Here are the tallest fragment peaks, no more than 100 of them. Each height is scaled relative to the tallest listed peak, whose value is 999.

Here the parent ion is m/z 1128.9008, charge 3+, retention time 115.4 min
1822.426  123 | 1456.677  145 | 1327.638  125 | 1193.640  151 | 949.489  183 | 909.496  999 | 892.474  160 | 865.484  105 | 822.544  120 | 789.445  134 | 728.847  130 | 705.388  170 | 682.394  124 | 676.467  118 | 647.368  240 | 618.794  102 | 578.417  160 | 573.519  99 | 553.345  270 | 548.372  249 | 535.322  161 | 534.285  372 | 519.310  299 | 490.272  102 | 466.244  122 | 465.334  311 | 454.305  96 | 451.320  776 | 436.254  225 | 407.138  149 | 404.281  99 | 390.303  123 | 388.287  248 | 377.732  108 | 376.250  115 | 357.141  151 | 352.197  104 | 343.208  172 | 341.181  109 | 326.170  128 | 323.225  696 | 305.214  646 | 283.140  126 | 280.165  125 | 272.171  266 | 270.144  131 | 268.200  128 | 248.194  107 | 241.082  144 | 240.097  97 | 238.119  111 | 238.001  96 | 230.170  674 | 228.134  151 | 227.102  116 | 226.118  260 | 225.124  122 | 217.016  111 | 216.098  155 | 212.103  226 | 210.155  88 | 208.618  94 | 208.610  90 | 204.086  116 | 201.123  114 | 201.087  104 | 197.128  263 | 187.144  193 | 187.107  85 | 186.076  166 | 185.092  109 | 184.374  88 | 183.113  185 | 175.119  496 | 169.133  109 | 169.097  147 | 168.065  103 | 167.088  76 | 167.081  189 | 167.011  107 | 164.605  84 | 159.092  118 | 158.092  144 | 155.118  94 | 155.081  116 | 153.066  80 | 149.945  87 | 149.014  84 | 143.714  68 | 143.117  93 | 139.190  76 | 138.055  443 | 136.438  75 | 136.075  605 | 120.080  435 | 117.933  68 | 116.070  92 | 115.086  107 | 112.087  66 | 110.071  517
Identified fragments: imm. R-NH3 112.087; imm. Y 136.075; y1-NH3 158.092; y1 175.119; y2 272.171; tag ion 305.214; y3 343.208; b2 534.285; y5 553.345; b3 647.368; b6 892.474; y8 909.496; b7 949.489; y11 1193.640; b10 1327.638; b11 1456.677
Top hit: [TMTpro]-NDIGTSGYSQEVVC[Carbamidomethyl]YTLGNIPQMPLAPR
ID confidence: 90%
Modifications: a TMTpro tag on the N-terminus and carbamidomethylation on C14
Chemical formula: C141[13C]7H235N37[15N]2O47S2
Calculated mass: 3383.6815 Da
Matched intensity: 27%
Cleavages seen: 12 of 27
Protein: Fibronectin type III domain-containing protein 3B (Fndc3b, Q6NWW9)
Observed mass: 3383.681 Da

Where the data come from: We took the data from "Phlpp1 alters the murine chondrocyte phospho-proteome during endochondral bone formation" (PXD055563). Source organism: Mus musculus. The sample: material: chondrocytes; extract: total protein (unenriched); fraction: 07. Enzymatic digestion was performed using trypsin. Spectra were acquired on Orbitrap Fusion Lumos.